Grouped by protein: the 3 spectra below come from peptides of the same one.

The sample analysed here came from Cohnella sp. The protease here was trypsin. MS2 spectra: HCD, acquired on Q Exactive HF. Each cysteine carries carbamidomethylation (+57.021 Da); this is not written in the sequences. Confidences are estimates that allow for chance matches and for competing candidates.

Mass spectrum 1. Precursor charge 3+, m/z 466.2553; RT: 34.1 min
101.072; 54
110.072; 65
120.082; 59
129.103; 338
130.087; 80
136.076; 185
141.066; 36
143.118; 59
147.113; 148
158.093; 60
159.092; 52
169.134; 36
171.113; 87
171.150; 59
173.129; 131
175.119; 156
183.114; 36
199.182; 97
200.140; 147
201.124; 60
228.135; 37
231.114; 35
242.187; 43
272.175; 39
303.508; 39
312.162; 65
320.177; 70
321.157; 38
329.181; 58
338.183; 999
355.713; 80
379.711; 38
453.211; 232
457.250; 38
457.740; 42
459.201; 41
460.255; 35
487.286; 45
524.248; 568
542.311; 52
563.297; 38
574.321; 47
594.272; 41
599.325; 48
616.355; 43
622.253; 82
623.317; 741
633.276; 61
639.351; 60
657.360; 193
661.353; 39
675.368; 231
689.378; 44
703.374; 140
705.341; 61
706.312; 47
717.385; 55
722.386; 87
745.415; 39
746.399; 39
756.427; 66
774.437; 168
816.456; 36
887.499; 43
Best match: LKSSASTVVADYR
Conf.: secure
Identified fragments: y2 = 338.183 | y5 = 623.317 | y4 = 524.248 | y3 = 453.211 | b7 = 675.368 | b7-H2O = 657.360 | Imm-Y = 136.076 | b8 = 774.437 | y1 = 175.119 | int. TV-CO = 173.129 | y6 = 722.386 | int. VA = 171.113 | b8-H2O = 756.427 | y5^2 = 312.162 | y1-NH3 = 158.093 | int. TV = 201.124 | int. VA-CO = 143.118 | b7-H2O^2 = 329.181 | b6 = 574.321 | b5 = 487.286 | b2 = 242.187 | y2-NH3 = 321.157 | int. TV-H2O = 183.114 | parent-H2O^3 = 460.255

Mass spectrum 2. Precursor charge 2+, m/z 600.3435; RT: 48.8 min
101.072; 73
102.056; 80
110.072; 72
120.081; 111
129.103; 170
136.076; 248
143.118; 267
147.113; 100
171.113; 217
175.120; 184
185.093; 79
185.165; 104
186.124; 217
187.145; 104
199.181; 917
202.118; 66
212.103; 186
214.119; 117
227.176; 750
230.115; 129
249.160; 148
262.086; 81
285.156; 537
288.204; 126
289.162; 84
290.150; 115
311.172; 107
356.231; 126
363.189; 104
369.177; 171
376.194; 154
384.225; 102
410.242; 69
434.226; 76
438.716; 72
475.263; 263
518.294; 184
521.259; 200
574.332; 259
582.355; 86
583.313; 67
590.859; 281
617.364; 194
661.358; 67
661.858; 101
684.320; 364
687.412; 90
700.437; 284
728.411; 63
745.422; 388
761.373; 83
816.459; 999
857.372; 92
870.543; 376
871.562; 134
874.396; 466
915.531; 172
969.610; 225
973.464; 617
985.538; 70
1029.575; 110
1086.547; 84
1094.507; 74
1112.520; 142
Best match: GLNVAQVTELR
Conf.: secure
Identified fragments: y7 = 816.459 | b3 = 285.156 | y6 = 745.422 | a2 = 143.118 | b2 = 171.113 | y5 = 617.364 | y1 = 175.120 | y4 = 518.294 | y8 = 915.531 | y2 = 288.204 | a4 = 356.231 | y9 = 1029.575 | b4 = 384.225 | Imm-E = 102.056 | Imm-Q = 101.072

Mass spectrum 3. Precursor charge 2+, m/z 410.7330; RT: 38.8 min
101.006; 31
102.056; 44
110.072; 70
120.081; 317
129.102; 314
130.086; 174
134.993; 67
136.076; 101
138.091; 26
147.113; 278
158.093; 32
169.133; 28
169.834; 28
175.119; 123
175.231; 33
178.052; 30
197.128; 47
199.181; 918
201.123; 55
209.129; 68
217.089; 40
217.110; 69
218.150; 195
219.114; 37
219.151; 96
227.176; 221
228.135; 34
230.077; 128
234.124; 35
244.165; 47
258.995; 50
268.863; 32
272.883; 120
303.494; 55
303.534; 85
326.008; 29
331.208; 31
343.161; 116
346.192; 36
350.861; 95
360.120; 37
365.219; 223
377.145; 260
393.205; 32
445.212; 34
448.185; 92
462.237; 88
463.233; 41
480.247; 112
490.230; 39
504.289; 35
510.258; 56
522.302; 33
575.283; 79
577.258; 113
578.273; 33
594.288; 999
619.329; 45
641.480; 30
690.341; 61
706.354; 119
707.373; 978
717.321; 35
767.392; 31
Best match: ILNDFAK
Conf.: secure
Identified fragments: y5 = 594.288 | y6 = 707.373 | a2 = 199.181 | Imm-F = 120.081 | y1-H2O = 129.102 | y1 = 147.113 | int. NDF = 377.145 | y3 = 365.219 | b2 = 227.176 | y2 = 218.150 | y1-NH3 = 130.086 | int. ND = 230.077 | int. LND = 343.161 | y5-NH3 = 577.258 | y4 = 480.247 | int. NDFA = 448.185 | y4-H2O = 462.237 | y6-NH3 = 690.341 | y2-NH3 = 201.123 | int. LNDF = 490.230 | int. FA = 219.114 | int. LN = 228.135

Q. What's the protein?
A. Large ribosomal subunit protein uL10 (rplJ, A0ABT6T960, Cohnella hashimotonis).

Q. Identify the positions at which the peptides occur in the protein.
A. LKSSASTVVADYR (21-33), GLNVAQVTELR (34-44), ILNDFAK (97-103).

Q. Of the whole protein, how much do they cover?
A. The sequence coverage is 31 of 167 residues, equal to 19%.